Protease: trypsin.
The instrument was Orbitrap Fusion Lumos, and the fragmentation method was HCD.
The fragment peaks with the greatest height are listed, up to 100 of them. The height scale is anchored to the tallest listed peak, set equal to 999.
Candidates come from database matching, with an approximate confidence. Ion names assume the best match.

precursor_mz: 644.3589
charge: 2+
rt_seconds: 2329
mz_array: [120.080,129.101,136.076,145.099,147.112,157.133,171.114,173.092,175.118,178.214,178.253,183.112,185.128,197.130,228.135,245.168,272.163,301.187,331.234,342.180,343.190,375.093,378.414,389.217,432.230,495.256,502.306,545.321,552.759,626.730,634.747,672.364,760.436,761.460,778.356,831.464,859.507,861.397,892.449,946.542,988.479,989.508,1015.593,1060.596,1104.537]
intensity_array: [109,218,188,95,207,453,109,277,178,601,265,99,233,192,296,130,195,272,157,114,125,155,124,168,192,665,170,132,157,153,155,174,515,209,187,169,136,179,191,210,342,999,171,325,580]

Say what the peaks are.
760.436  y7
1060.596  y10
228.135  b2
129.101  y1-H2O
946.542  y9
147.112  y1
331.234  y3
859.507  y8
342.180  b3

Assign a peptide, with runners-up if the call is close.
INNSVMQAVLAK
Assignment confidence: high

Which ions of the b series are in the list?
b2 and b3.